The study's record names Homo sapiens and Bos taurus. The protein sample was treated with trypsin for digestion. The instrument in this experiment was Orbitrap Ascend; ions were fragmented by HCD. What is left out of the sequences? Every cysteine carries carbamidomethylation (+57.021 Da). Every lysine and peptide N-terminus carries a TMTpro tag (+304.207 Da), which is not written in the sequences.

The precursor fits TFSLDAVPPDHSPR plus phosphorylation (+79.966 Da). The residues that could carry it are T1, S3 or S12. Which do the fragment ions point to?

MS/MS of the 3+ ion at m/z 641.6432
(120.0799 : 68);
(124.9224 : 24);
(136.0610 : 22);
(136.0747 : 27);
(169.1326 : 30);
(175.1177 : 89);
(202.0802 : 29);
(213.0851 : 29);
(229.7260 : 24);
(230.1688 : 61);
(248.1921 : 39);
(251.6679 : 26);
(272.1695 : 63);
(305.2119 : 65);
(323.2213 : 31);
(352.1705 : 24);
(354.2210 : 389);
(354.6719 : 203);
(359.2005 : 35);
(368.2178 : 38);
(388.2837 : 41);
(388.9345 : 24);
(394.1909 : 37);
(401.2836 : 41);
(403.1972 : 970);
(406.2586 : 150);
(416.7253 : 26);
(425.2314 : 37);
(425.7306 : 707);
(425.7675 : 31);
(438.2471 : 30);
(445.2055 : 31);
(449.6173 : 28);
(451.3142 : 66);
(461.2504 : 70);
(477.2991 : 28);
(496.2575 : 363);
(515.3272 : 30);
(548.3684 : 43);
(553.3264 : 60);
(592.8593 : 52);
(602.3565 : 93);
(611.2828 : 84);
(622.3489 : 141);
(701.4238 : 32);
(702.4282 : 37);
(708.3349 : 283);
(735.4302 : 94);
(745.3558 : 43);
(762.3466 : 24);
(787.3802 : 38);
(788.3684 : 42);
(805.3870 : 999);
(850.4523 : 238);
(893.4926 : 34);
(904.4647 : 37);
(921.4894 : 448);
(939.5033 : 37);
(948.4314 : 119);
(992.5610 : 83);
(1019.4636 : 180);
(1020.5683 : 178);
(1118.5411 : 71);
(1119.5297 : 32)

Localized to S3: TFS[+79.9663]LDAVPPDHSPR. For b1 at 406.2586 and b2 at 553.3264, S3 gives a match and placement on T1 gives none. The site that agrees with y7 2+ at 403.1972, y4 at 496.2575 and y7 at 805.3870 is S3 and not S12.

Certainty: confident
Annotation: 805.3870 -> y7, 403.1972 -> y7 2+, 921.4894 -> b6-H3PO4, 496.2575 -> y4, 708.3349 -> y6, 850.4523 -> b5-H3PO4, 354.6719 -> y6 2+, 1019.4636 -> b6, 1020.5683 -> b7-H3PO4, 406.2586 -> b1, 622.3489 -> b3-H3PO4, 948.4314 -> b5, 735.4302 -> b4-H3PO4, 175.1177 -> y1, 611.2828 -> y5, 1118.5411 -> b7, 120.0799 -> imm. F, 305.2119 -> cleaved tag, 272.1695 -> y2, 553.3264 -> b2, 788.3684 -> y7-NH3, 787.3802 -> y7-H2O, 394.1909 -> y7-H2O 2+, 359.2005 -> y3, 213.0851 -> PD internal